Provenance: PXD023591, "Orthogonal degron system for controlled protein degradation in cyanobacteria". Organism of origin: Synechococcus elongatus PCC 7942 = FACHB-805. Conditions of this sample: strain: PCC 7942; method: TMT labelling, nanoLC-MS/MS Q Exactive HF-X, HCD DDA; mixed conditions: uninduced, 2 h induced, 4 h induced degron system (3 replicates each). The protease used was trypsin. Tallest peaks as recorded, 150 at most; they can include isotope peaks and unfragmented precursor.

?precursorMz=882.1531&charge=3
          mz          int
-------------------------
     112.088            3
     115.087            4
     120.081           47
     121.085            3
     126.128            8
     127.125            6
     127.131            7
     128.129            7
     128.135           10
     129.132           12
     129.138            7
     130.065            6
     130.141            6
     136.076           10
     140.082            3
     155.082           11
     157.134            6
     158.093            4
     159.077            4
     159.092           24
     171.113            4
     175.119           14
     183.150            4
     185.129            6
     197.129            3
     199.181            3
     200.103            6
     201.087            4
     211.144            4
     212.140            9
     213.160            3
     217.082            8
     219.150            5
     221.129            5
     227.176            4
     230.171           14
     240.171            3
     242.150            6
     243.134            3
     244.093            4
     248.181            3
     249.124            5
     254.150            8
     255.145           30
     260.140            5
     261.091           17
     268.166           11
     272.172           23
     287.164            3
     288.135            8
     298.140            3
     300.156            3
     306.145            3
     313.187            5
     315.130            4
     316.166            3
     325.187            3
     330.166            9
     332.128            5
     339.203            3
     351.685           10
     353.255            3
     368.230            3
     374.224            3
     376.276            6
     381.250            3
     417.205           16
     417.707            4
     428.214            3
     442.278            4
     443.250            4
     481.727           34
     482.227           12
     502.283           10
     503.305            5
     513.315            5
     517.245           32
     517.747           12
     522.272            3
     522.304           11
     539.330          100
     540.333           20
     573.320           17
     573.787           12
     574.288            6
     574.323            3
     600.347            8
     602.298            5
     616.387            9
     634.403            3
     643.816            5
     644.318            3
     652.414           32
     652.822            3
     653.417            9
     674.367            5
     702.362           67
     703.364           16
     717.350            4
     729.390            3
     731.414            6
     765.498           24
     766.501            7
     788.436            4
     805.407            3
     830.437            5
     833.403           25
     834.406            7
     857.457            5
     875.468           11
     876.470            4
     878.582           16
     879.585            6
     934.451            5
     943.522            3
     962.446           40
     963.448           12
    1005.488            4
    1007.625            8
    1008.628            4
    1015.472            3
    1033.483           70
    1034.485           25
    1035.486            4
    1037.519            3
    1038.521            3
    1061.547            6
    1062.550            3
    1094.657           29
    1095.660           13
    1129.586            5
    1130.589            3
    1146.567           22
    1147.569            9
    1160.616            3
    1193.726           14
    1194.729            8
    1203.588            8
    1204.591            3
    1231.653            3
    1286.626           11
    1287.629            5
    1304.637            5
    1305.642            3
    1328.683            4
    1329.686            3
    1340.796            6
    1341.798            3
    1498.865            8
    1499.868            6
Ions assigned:
m/z 175.12: y1 +R
m/z 272.17: y2 +P
m/z 442.28: y4 +GL
m/z 539.33: y5 +P
m/z 652.41: y6 +L
m/z 765.50: y7 +L
m/z 878.58: y8 +L
m/z 1007.63: y9 +E
m/z 1094.66: y10 +S
m/z 1193.73: y11 +V
m/z 1340.80: y12 +F
m/z 1498.87: y14 +GT
m/z 374.22: b2 +[TMT6plex]-GS
m/z 502.28: b3 +Q
m/z 573.32: b4 +A
m/z 702.36: b5 +E
m/z 833.40: b6 +M
m/z 962.45: b7 +E
m/z 1033.48: b8 +A
m/z 1146.57: b9 +I
m/z 1203.59: b10 +G
m/z 1304.64: b11 +T
m/z 158.09: y1-NH3
m/z 255.15: y2-NH3
m/z 368.23: y3-NH3
m/z 522.30: y5-NH3
m/z 1015.47: b8-H2O
m/z 1286.63: b11-H2O
m/z 674.37: a5
m/z 805.41: a6
m/z 934.45: a7
m/z 1005.49: a8
m/z 155.08: int PG
m/z 157.13: int AI-CO
m/z 159.08: int GT
m/z 171.11: int IG
m/z 183.15: int LP-CO
m/z 185.13: int AI
m/z 199.18: int LL-CO
m/z 200.10: int QA
m/z 201.09: int AE
m/z 211.14: int LP
m/z 217.08: int SE
m/z 221.13: int TF-CO
m/z 227.18: int LL
m/z 242.15: int AIG
m/z 243.13: int EL
m/z 249.12: int TF
m/z 261.09: int EM
m/z 268.17: int LPG
m/z 288.14: int GTF-H2O
m/z 306.15: int GTF
m/z 330.17: int SEL
m/z 332.13: int AEM
m/z 381.25: int LLPG
m/z 443.25: int SELL
m/z 112.09: R-NH3 immonium
m/z 120.08: F immonium
m/z 230.17: tag ion
m/z 126.13: reporter
m/z 127.13: reporter
m/z 127.13: reporter
m/z 128.13: reporter
m/z 128.14: reporter
m/z 129.13: reporter
m/z 129.14: reporter
m/z 130.14: reporter
m/z 121.09: F immonium M+1
m/z 540.33: y5 M+1
m/z 574.32: b4 M+1
m/z 653.42: y6 M+1
m/z 703.36: b5 M+1
m/z 766.50: y7 M+1
m/z 834.41: b6 M+1
m/z 879.59: y8 M+1
m/z 963.45: b7 M+1
m/z 1008.63: y9 M+1
m/z 1034.49: b8 M+1
m/z 1035.49: b8 M+2
m/z 1095.66: y10 M+1
m/z 1147.57: b9 M+1
m/z 1194.73: y11 M+1
m/z 1204.59: b10 M+1
m/z 1287.63: b11-H2O M+1
m/z 1305.64: b11 M+1
m/z 1341.80: y12 M+1
m/z 1499.87: y14 M+1
Hits:
1. [TMT6plex]-GSQAEMEAIGTFVSELLLPGLPR	highly likely
Precursor error: +8.7 ppm
Explained intensity: 72%
Bonds covered: 20 of 22
Protein: Putative OxPP cycle protein OpcA (opcA, Q54709)
Position in protein: 182-204
Organism: Synechococcus elongatus
Observed mass: 2643.437 Da
Order not shown by the fragments: G1-S2, G20-L21